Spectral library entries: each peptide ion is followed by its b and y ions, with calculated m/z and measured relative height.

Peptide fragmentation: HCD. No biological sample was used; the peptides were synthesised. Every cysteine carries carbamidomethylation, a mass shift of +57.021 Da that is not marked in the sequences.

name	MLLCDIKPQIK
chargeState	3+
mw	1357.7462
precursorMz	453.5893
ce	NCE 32
• m/z 147.113 intensidad 95 "y1"
• m/z 245.132 intensidad 23 "b2"
• m/z 260.197 intensidad 18 "y2"
• m/z 485.308 intensidad 100 "y4"
• m/z 501.276 intensidad 91 "y8(2+)"
• m/z 557.818 intensidad 53 "y9(2+)"
• m/z 613.403 intensidad 20 "y5"
• m/z 614.360 intensidad 14 "y10(2+)"
• m/z 726.487 intensidad 18 "y6"
• m/z 841.514 intensidad 36 "y7"
• m/z 1001.545 intensidad 33 "y8"

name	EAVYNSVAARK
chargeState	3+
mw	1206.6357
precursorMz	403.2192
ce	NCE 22
• m/z 147.113 intensidad 1 "y1"
• m/z 187.629 intensidad 1 "y3(2+)"
• m/z 201.087 intensidad 2 "b2"
• m/z 223.148 intensidad 1 "y4(2+)"
• m/z 272.682 intensidad 1 "y5(2+)"
• m/z 300.155 intensidad 1 "b3"
• m/z 303.214 intensidad 1 "y2"
• m/z 316.198 intensidad 5 "y6(2+)"
• m/z 373.219 intensidad 25 "y7(2+)"
• m/z 374.251 intensidad 1 "y3"
• m/z 445.288 intensidad 14 "y4"
• m/z 454.751 intensidad 100 "y8(2+)"
• m/z 463.219 intensidad 1 "b4"
• m/z 504.285 intensidad 31 "y9(2+)"
• m/z 531.272 intensidad 1 "b10(2+)"
• m/z 539.804 intensidad 3 "y10(2+)"
• m/z 544.357 intensidad 3 "y5"
• m/z 577.262 intensidad 1 "b5"
• m/z 631.389 intensidad 5 "y6"
• m/z 664.294 intensidad 1 "b6"
• m/z 745.432 intensidad 2 "y7"
• m/z 908.495 intensidad 1 "y8"

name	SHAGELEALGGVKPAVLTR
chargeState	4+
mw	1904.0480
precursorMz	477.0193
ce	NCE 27
• m/z 175.119 intensidad 3 "y1"
• m/z 225.098 intensidad 2 "b2"
• m/z 276.167 intensidad 2 "y2"
• m/z 296.135 intensidad 2 "b3"
• m/z 298.145 intensidad 2 "b6(2+)"
• m/z 328.708 intensidad 3 "y6(2+)"
• m/z 362.667 intensidad 3 "b7(2+)"
• m/z 370.905 intensidad 5 "y11(3+)"
• m/z 389.251 intensidad 4 "y3"
• m/z 392.756 intensidad 5 "y7(2+)"
• m/z 398.185 intensidad 5 "b8(2+)"
• m/z 470.801 intensidad 11 "y9(2+)"
• m/z 482.199 intensidad 10 "b5"
• m/z 499.311 intensidad 100 "y10(2+)"
• m/z 555.853 intensidad 25 "y11(2+)"
• m/z 591.372 intensidad 23 "y12(2+)"
• m/z 595.283 intensidad 13 "b6"
• m/z 655.893 intensidad 4 "y13(2+)"
• m/z 656.409 intensidad 33 "y6"
• m/z 724.326 intensidad 20 "b7"
• m/z 784.504 intensidad 2 "y7"
• m/z 795.363 intensidad 32 "b8"